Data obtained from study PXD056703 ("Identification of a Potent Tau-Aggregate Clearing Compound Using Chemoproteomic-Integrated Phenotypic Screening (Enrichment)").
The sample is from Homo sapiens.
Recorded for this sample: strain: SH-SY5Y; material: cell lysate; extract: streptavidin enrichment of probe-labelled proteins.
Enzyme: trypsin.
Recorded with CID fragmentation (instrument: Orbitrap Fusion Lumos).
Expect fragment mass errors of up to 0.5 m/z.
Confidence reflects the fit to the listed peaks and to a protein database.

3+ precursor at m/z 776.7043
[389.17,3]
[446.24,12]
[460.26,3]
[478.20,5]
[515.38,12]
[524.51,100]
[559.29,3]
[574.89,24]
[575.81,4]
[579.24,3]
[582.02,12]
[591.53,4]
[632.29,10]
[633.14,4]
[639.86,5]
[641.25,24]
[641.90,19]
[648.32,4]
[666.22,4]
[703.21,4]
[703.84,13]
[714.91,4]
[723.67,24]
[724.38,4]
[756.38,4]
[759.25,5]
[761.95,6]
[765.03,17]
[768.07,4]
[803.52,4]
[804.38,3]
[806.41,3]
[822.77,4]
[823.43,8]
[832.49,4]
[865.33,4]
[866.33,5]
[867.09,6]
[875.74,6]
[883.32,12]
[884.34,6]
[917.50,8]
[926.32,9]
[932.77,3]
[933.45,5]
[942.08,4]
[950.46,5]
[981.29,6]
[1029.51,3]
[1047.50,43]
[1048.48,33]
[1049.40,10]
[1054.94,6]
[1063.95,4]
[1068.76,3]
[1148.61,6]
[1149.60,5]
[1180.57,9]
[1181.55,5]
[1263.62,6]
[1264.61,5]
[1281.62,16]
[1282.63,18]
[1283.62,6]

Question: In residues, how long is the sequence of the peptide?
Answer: Residue count: 23.

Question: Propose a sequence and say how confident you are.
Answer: TTFGATSGC(cam)PSLTPGSC(cam)SLGTLR (0.99)

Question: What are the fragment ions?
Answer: 446.24 (y4); 559.29 (y5); 806.41 (y7); 950.46 (y9); 1047.50 (y10); 524.51 (y10^2); 1148.61 (y11); 574.89 (y11^2); 723.67 (y14^2); 803.52 (y15^2); 926.32 (y18^2); 478.20 (b5); 579.24 (b6); 883.32 (b9); 1180.57 (b12); 1281.62 (b13); 641.25 (b13^2); 761.95 (b16^2); 942.08 (b19^2); 1029.51 (y10-H2O); 460.26 (b5-H2O); 648.32 (b7-H2O); 582.02 (b12-H2O^2); 1263.62 (b13-H2O); 632.29 (b13-H2O^2); 884.34 (b9 isotope); 1048.48 (y10 isotope); 1149.60 (y11 isotope); 1181.55 (b12 isotope); 1264.61 (b13-H2O isotope)